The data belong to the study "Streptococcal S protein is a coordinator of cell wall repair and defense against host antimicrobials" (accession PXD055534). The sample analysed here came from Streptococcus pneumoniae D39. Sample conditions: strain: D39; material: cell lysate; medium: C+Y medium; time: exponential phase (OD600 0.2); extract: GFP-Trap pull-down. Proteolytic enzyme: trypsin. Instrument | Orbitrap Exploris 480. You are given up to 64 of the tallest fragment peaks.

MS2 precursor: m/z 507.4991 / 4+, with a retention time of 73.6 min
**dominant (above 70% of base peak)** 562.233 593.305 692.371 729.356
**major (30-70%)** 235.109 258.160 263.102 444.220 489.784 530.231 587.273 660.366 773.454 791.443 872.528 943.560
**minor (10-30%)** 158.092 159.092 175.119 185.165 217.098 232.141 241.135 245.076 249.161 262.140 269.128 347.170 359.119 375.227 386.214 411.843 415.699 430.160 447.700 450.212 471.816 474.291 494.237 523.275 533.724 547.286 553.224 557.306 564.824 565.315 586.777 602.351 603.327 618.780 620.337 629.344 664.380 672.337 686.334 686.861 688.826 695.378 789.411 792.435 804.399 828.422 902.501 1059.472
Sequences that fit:
1. HGIEGVVVIGGDGSYHGAM[Oxidation]R: 99%
Theoretical neutral mass: 2025.9691 Da
Explained intensity: 38%
Observed mass: 2025.967 Da
Residues the ladder does not order: H1-G5, G11-D12, G13-Y15, G17-M19
Assignments: 158.09 [y1-NH3]; 175.12 [y1]; 217.10 [y4-NH3^2+]; 386.21 [y4-CH4SO]; 415.70 [y8-CH4SO^2+]; 447.70 [y8^2+]; 450.21 [y4]; 494.24 [b5]; 523.28 [y5-CH4SO]; 533.72 [y10^2+]; 553.22 [y11-H2O^2+]; 562.23 [y11^2+]; 586.78 [y12-CH4SO^2+]; 587.27 [y5]; 593.31 [b6]; 618.78 [y12^2+]; 664.38 [a7]; 686.33 [y6-CH4SO]; 692.37 [b7]; 791.44 [b8]
Likely also present: FDENAAVIIREDK, charge 3, m/z 507.26; its peaks: 262.14 [y2]; 263.10 [b2]; 547.29 [y4]; 660.37 [y5]; 773.45 [y6]; 872.53 [y7]; 943.56 [y8]